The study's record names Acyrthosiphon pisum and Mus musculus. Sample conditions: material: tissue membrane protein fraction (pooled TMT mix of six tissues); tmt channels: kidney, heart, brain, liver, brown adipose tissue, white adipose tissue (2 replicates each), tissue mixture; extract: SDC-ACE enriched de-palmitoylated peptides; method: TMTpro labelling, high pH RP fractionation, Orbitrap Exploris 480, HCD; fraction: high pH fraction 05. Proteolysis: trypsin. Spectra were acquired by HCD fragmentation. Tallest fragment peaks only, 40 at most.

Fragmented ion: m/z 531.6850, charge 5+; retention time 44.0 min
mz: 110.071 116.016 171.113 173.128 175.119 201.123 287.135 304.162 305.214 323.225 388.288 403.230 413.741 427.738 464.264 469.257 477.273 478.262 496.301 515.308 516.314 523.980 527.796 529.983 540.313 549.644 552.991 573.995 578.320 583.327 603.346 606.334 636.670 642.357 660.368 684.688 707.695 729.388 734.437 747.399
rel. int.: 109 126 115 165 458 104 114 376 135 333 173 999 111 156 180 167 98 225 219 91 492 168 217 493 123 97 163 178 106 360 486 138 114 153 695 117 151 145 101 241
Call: (tmtpro)-TPVSEHVTK(tmtpro)C(cam)C(cam)SGSLVER
Confidence in the match: 0.99
Molecular formula: C99[13C]14H190N28[15N]4O36S2; Theoretical neutral mass: 2653.3813 Da; Intensity explained: 70%; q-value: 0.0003
Fragment assignments: 110.071 H immonium | 173.128 VT-CO internal | 175.119 y1+ | 201.123 VT internal | 287.135 y2-NH3+ | 304.162 y2+ | 305.214 tag ion | 403.230 y3+ | 469.257 b6-H2O++ | 478.262 b6++ | 516.314 y4+ | 527.796 b7++ | 529.983 b9+++ | 578.320 b8++ | 583.327 b10+++ | 603.346 y5+ | 636.670 b11+++ | 642.357 y6-H2O+ | 660.368 y6+ | 684.688 b13+++ | 729.388 y7-H2O+ | 747.399 y7+